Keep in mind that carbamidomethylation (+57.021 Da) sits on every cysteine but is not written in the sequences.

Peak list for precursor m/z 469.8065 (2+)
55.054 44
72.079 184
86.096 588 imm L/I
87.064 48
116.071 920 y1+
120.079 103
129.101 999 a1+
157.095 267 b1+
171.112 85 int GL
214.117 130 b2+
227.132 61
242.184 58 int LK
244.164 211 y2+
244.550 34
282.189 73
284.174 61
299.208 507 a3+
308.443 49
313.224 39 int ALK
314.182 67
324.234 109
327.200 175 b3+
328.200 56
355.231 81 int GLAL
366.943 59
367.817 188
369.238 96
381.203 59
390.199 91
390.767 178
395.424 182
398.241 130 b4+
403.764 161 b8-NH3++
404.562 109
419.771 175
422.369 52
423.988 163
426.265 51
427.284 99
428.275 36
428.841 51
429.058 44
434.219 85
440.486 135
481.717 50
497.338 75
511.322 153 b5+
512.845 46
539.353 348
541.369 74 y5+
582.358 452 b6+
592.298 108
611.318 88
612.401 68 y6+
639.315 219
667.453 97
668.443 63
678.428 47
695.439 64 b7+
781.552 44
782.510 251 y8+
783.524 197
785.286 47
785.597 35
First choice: (+43.01)-IGLALALKP
Confidence in the match: 0.65
Runners-up: (+43.01)-LGLALALKP, 0.25
Leucine and isoleucine cannot be told apart here.
Precursor neutral mass: 937.598 Da

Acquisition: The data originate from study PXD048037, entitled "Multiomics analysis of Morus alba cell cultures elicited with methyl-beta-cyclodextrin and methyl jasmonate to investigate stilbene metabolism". The sample was prepared from Morus alba. Morus alba cell suspension cultures were elicited with methyl-beta-cyclodextrin plus methyl jasmonate to study stilbene biosynthesis. Elicited and control cultures were sampled over a time course, and label-free proteomics was run at 24, 48 and 72 hours alongside RNA-seq used to reannotate the genome. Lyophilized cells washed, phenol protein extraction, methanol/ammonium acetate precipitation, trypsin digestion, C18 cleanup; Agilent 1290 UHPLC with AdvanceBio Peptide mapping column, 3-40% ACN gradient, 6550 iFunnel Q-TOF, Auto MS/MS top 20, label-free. Digestion protease: trypsin. Tandem mass spectra were obtained on 6550 iFunnel Q-TOF LC/MS by means of CID fragmentation.